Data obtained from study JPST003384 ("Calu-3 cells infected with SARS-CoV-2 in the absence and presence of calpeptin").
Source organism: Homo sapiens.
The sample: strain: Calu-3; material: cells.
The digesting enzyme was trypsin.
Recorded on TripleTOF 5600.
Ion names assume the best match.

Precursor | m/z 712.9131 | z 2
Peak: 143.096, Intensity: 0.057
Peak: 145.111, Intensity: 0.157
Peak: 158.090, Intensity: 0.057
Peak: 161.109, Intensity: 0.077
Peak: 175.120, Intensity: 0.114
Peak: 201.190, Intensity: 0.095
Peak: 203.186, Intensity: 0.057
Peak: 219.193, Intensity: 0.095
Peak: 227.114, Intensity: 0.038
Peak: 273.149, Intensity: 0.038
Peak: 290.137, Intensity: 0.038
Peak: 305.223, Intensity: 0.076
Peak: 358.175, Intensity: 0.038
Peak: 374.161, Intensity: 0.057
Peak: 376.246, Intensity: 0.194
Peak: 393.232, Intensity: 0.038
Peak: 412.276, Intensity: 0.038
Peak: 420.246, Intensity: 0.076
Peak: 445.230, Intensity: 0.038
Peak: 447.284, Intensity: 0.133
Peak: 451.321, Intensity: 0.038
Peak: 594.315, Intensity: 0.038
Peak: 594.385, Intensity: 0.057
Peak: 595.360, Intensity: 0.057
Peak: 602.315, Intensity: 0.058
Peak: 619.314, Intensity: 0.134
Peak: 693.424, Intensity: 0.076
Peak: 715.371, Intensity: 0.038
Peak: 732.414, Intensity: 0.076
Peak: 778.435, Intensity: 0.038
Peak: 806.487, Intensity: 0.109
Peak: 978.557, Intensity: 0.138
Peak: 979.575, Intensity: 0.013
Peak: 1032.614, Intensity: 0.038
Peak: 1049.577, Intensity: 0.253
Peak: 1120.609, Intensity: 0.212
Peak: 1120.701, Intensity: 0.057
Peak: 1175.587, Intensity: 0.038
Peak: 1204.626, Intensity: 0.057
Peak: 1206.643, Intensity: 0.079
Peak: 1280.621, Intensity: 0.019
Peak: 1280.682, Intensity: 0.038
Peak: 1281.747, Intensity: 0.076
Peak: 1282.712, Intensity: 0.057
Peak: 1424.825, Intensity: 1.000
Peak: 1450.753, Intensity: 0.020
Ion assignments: {"175.12": "y1 +R", "393.23": "y3 +FA", "619.31": "y5 +PE", "732.41": "y6 +L", "978.56": "y8 +FV", "1049.58": "y9 +A", "376.25": "b1 +(itraq8)-A", "447.28": "b2 +A", "693.42": "b4 +FV", "1032.61": "b7 +LPE", "158.09": "y1-17", "715.37": "y6-17", "1424.83": "prec"}
Sequence: (itraq8)-AAFVLPEFAR
Certainty: confident, 99%
Mass error: -1.0 ppm
Matched intensity: 53%
Bonds covered: 6 of 9
Organism: Homo sapiens
Observed mass: 1423.812 Da